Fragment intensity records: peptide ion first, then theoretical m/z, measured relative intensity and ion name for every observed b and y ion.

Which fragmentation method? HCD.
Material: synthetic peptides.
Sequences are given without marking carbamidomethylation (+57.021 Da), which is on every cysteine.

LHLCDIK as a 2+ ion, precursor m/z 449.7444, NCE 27
147.1128 31 y1
251.1503 82 b2
260.1969 100 y2
364.2343 23 b3
375.2238 5 y3
393.2024 83 y6++
524.2650 4 b4
535.2545 16 y4
639.2919 68 b5
648.3385 83 y5
752.3760 8 b6
785.3975 13 y6

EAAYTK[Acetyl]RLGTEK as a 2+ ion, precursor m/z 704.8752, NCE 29
147.1128 30 y1
201.0870 41 b2
272.1241 40 b3
276.1554 18 y2
377.2031 11 y3
434.2245 22 y4
435.1874 5 b4
487.7851 15 y8++
547.3086 16 y5
569.3168 65 y9++
604.8353 100 y10++
631.8224 3 b11++
640.3539 53 y11++
703.4097 25 y6
862.4418 14 b7
873.5153 31 y7
974.5629 77 y8
975.5258 23 b8
1032.5472 11 b9
1133.5950 16 b10
1137.6262 48 y9
1208.6633 35 y10
1262.6376 33 b11
1279.7004 3 y11

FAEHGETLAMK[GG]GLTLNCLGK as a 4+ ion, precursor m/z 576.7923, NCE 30
147.1128 26 y1
204.1343 29 y2
219.1128 11 b2
317.2183 22 y3
336.1428 7 b6++
352.6916 6 y6++
386.6667 10 b7++
443.2087 5 b8++
477.2490 35 y4
478.7273 10 b9++
485.2143 11 b4
588.3112 5 y15+++
591.2919 100 y5
609.3372 64 y10++
665.3165 7 b11++
671.2784 23 b6
674.8574 48 y11++
693.8271 5 b12++
704.3760 56 y6
710.3760 34 y12++
720.0189 7 b19+++
750.3692 8 b13++
766.9180 7 y13++
772.3260 82 b7
800.8931 11 b14++
805.4236 77 y7
885.4101 36 b8
918.5077 18 y8
956.4472 45 b9
975.5292 75 y9
1087.4877 17 b10
1217.6671 6 y10